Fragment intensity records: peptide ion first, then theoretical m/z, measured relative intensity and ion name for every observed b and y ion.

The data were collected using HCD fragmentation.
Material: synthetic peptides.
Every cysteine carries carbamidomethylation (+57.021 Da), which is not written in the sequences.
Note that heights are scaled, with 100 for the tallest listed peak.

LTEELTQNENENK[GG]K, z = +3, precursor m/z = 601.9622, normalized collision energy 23
147.113 | 3% <y1>
215.139 | 31% <b2>
344.182 | 2% <b3>
373.693 | 2% <y5++>
389.251 | 2% <y2>
473.224 | 9% <b4>
495.236 | 5% <y7++>
503.294 | 7% <y3>
559.265 | 4% <y8++>
586.308 | 7% <b5>
609.789 | 21% <y9++>
632.336 | 5% <y4>
666.331 | 18% <y10++>
687.356 | 3% <b6>
730.852 | 26% <y11++>
746.379 | 16% <y5>
795.374 | 100% <y12++>
815.415 | 2% <b7>
829.387 | 1% <b13++>
845.898 | 55% <y13++>
875.422 | 6% <y6>
929.457 | 1% <b8>
989.465 | 10% <y7>
1058.500 | 2% <b9>
1117.523 | 3% <y8>
1218.571 | 5% <y9>

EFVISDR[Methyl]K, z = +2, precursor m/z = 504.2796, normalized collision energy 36
147.113 | 3% <y1>
260.148 | 1% <y4++>
277.118 | 49% <b2>
316.690 | 8% <y5++>
317.230 | 26% <y2>
366.224 | 5% <y6++>
376.187 | 6% <b3>
432.257 | 11% <y3>
439.758 | 1% <y7++>
519.289 | 100% <y4>
632.373 | 100% <y5>
731.441 | 53% <y6>
878.509 | 3% <y7>

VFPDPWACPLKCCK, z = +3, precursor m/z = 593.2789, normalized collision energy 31
147.113 | 5% <y1>
247.144 | 14% <b2>
307.143 | 3% <y2>
467.174 | 6% <y3>
518.740 | 3% <y8++>
595.269 | 3% <y4>
611.780 | 9% <y9++>
660.307 | 100% <y10++>
717.820 | 12% <y11++>
742.356 | 10% <b6>
766.346 | 37% <y12++>
805.406 | 14% <y6>
839.881 | 1% <y13++>
965.437 | 9% <y7>
1036.474 | 13% <y8>
1319.606 | 3% <y10>

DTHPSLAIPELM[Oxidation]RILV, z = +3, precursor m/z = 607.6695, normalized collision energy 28
118.086 | 5% <y1>
231.170 | 7% <y2>
354.141 | 7% <b3>
361.677 | 3% <b7++>
380.741 | 2% <y6++>
418.219 | 3% <b8++>
493.789 | 100% <y8++>
500.355 | 2% <y4>
550.331 | 2% <y9++>
647.391 | 5% <y5>
651.310 | 5% <b6>
722.347 | 53% <b7>
739.377 | 3% <b13++>
760.475 | 8% <y6>
795.919 | 12% <b14++>
835.431 | 42% <b8>
852.461 | 9% <b15++>
889.518 | 5% <y7>
986.570 | 25% <y8>
1061.526 | 2% <b10>

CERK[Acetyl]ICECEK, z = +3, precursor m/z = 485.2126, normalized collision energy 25
147.113 | 13% <y1>
276.155 | 2% <y2>
290.081 | 9% <b2>
308.647 | 34% <b4++>
363.133 | 14% <y5++>
365.189 | 21% <b5++>
436.186 | 15% <y3>
445.205 | 9% <b6++>
446.182 | 4% <b3>
509.726 | 2% <b7++>
565.229 | 38% <y4>
582.779 | 40% <y8++>
616.287 | 21% <b4>
647.300 | 26% <y9++>
725.259 | 100% <y5>
729.371 | 18% <b5>
838.343 | 10% <y6>

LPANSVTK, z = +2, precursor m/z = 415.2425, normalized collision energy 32
147.113 | 8% <y1>
211.144 | 3% <b2>
248.160 | 14% <y2>
347.229 | 3% <y3>
358.701 | 100% <y7++>
434.261 | 6% <y4>
548.304 | 22% <y5>
619.341 | 52% <y6>
716.394 | 38% <y7>

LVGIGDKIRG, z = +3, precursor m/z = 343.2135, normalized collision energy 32
213.160 | 2% <b2>
232.140 | 4% <y2>
237.163 | 3% <y4++>
294.677 | 4% <y5++>
323.188 | 19% <y6++>
345.224 | 14% <y3>
379.730 | 9% <y7++>
408.240 | 23% <y8++>
457.775 | 6% <y9++>
473.319 | 36% <y4>
588.346 | 13% <y5>
645.368 | 100% <y6>
758.452 | 6% <y7>
815.473 | 15% <y8>

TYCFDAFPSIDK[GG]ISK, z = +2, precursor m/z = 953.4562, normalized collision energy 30
147.113 | 1% <y1>
234.145 | 5% <y2>
265.118 | 8% <b2>
347.229 | 3% <y3>
425.149 | 12% <b3>
501.285 | 2% <y8++>
572.217 | 1% <b4>
589.367 | 8% <y4>
687.244 | 3% <b5>
704.394 | 9% <y5>
758.281 | 5% <b6>
817.478 | 2% <y6>
821.401 | 2% <y13++>
904.510 | 5% <y7>
905.350 | 3% <b7>
1001.563 | 100% <y8>
1148.631 | 26% <y9>
1219.668 | 13% <y10>
1334.695 | 13% <y11>
1481.763 | 10% <y12>
1641.794 | 3% <y13>